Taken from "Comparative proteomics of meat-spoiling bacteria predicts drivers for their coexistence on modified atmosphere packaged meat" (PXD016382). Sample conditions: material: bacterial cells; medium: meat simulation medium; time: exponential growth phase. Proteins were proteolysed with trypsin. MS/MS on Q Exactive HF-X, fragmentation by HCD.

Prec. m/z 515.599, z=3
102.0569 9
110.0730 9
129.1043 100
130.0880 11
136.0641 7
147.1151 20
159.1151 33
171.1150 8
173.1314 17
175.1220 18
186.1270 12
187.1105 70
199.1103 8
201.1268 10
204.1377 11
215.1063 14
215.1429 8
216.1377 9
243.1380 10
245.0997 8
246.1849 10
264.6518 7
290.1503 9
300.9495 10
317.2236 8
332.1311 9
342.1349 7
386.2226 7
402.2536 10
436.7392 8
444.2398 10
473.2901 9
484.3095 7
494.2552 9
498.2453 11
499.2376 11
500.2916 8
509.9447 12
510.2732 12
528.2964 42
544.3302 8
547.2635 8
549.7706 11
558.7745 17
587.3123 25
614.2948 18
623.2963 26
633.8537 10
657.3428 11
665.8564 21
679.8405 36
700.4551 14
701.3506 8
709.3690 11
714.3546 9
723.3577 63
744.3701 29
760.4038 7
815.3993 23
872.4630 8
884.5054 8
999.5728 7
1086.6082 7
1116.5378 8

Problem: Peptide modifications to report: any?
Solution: No.

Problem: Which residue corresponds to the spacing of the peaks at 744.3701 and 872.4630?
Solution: The residue mass of lysine (K) is 128.0950, which matches the gap of 128.0929.

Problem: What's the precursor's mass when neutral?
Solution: Taking the proton mass 1.00728 off the m/z and then multiplying by 3 gives 1543.775 Da.

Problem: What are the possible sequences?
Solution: VSLEEDKSEPQQR (99%)

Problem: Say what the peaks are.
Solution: 175.1220 y1 +R, 528.2964 y4 +PQQ, 264.6518 y4²⁺, 657.3428 y5 +E, 744.3701 y6 +S, 872.4630 y7 +K, 436.7392 y7²⁺, 494.2552 y8²⁺ +D, 1116.5378 y9 +E, 558.7745 y9²⁺, 623.2963 y10²⁺ +E, 679.8405 y11²⁺ +L, 723.3577 y12²⁺ +S, 187.1105 b2 +VS, 549.7706 y9-H2O²⁺, 614.2948 y10-H2O²⁺, 714.3546 y12-H2O²⁺, 159.1151 a2, 173.1314 internal SL-CO, 201.1268 internal SL, 215.1429 internal LE-CO, 216.1377 internal KS, 243.1380 internal LE, 102.0569 immonium E

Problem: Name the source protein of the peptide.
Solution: ATP-dependent helicase (CNY62_12670, A0A291C135, Brochothrix thermosphacta), residues 828 to 840; number of other genes with the same peptide: 1.

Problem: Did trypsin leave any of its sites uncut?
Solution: Total missed: 1 (after K7).

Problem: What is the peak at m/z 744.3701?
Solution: mz=744.3701; ion=y6; description=the last 6 residues (SEPQQR), charge 1+